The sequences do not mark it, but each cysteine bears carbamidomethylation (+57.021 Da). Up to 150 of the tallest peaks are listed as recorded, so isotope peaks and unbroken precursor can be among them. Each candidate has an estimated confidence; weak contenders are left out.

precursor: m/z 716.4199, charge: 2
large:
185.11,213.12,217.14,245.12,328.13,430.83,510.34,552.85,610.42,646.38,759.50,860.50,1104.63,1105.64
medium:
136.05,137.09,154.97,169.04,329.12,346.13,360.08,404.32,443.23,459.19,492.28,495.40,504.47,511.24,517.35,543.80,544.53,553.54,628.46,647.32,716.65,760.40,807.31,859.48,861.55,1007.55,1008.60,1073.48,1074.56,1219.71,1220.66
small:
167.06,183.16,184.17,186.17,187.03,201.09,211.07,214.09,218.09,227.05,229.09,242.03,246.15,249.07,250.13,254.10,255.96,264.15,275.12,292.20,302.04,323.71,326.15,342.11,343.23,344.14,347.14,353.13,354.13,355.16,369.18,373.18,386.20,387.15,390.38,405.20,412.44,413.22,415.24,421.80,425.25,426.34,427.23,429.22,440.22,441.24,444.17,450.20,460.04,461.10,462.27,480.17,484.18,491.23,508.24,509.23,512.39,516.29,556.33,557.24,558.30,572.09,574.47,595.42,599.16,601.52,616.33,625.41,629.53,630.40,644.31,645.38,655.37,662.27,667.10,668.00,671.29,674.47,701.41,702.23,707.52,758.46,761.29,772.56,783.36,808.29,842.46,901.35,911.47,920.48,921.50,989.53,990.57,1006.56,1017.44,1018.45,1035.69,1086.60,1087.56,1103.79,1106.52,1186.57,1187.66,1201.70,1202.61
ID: VLDPFTIK[Label:13C(6)15N(2)]PLDR[Label:13C(6)15N(4)]
Reliability: 0.99
Could also be: none
PTMs: a heavy SILAC label on K8 and a heavy SILAC label on R12
Formula: C54[13C]12H108N10[15N]6O18
Calculated mass: 1430.8252 Da
Precursor mass error: +0.0 ppm
Matched intensity: 53%
Backbone bonds with an ion: 8 of 11
Protein: Transketolase (TKT, P29401)
Precursor neutral mass: 1430.825 Da
Residues the ladder does not order: V1-L2, L10-R12
Peak annotations:
552.85	y9++
185.11	y1 or a2
1104.63	y9
510.34	y4
860.50	y7
646.38	y5
759.50	y6
610.42	y10++
430.83	y7++
1105.64	y9 isotope
213.12	b2
328.13	b3
1219.71	y10
1007.55	y8
504.47	y8++
543.80	y9-H2O++
861.55	y7 isotope
760.40	y6 isotope
511.24	y4 isotope
1008.60	y8 isotope
492.28	y4-H2O
1220.66	y10 isotope
647.32	y5 isotope
842.46	y7-H2O
989.53	y8-H2O
1086.60	y9-H2O
167.06	y1-H2O
413.22	y3
425.25	b4
655.37	b6-H2O

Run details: The sample was sourced from Homo sapiens. The measurements were made on Orbitrap Fusion. Fragment masses are of low resolution, good to about 0.5 m/z.